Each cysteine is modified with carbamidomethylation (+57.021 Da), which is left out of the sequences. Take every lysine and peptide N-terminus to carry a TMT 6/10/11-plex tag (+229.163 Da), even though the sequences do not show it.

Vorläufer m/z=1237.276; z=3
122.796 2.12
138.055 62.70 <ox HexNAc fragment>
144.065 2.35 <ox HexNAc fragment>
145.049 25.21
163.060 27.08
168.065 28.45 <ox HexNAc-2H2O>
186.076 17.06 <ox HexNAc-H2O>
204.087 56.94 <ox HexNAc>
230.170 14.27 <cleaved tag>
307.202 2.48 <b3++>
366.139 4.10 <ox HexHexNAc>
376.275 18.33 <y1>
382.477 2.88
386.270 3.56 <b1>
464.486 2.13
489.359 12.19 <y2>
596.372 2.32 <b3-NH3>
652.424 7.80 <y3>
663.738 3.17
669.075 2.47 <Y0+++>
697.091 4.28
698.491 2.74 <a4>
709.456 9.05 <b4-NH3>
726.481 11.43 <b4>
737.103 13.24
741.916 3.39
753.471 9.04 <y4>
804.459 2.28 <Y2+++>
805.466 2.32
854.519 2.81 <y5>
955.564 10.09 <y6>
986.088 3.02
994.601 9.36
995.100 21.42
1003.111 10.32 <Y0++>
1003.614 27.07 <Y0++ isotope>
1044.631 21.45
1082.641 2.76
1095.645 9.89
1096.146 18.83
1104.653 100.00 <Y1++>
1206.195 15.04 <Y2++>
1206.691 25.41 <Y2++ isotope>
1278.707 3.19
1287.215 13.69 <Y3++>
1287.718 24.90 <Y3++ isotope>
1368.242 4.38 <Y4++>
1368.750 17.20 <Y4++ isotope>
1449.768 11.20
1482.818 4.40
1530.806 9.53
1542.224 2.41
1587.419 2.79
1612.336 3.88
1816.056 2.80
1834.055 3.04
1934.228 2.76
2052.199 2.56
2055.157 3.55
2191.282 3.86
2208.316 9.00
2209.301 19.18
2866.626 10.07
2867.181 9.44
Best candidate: RNILPN(HexNAc2Hex8)ITTTYLK picked at isotope +2
Conf.: very likely
Competing matches: none in contention
PTMs: an N-glycan of composition HexNAc2Hex8 on N6; Explained intensity: 65%; Bonds covered: 9 of 12; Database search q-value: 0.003; Stretches of unproven order: N2-I3, P5-I7

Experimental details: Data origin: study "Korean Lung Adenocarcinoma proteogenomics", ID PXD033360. Species of origin: Homo sapiens. Conditions of this sample: material: lung tissue; clinical group: never-smoker lung adenocarcinoma without EGFR or ALK alteration; extract: tryptic peptides, high-pH reversed-phase fraction, global proteome; fraction: 17. For digestion, trypsin was used. The spectra come from Q Exactive, and fragmentation was by HCD.